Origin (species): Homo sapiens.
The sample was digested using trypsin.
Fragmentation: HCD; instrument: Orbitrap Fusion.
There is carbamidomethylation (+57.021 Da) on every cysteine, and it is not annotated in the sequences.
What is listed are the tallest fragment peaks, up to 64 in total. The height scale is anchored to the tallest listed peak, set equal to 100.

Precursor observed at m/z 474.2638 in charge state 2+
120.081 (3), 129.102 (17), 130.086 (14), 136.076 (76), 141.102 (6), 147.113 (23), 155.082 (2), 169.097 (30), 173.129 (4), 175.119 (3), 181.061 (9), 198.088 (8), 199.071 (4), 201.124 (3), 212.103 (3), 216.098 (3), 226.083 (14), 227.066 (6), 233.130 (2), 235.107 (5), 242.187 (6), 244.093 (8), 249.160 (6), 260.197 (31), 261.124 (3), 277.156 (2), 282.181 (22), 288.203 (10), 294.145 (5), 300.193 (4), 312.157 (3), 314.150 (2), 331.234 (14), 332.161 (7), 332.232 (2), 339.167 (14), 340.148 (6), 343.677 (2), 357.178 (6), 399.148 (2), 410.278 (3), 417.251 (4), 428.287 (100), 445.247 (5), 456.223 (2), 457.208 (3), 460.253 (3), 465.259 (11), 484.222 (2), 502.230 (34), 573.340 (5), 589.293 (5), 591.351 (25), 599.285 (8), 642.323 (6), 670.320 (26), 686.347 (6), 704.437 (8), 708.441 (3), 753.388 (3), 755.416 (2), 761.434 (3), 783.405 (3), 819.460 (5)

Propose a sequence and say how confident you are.
QDLYPALK
Chance of being right: 99%

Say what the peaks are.
129.102 -> y1-H2O; 130.086 -> y1-NH3; 136.076 -> imm Y; 141.102 -> internal PA-CO; 147.113 -> y1; 169.097 -> internal PA; 216.098 -> a2; 226.083 -> b2-H2O; 227.066 -> b2-NH3; 233.130 -> internal YP-CO; 242.187 -> y2-H2O; 244.093 -> b2; 249.160 -> internal LY-CO; 260.197 -> y2; 261.124 -> internal YP; 277.156 -> internal LY; 282.181 -> internal PAL; 331.234 -> y3; 332.161 -> internal YPA; 339.167 -> b3-H2O; 340.148 -> b3-NH3; 357.178 -> b3; 410.278 -> y4-H2O; 428.287 -> y4; 445.247 -> internal LYPA; 465.259 -> parent-H2O++; 502.230 -> b4-H2O; 591.351 -> y5; 599.285 -> b5-H2O; 670.320 -> b6-H2O; 704.437 -> y6; 783.405 -> b7-H2O; 819.460 -> y7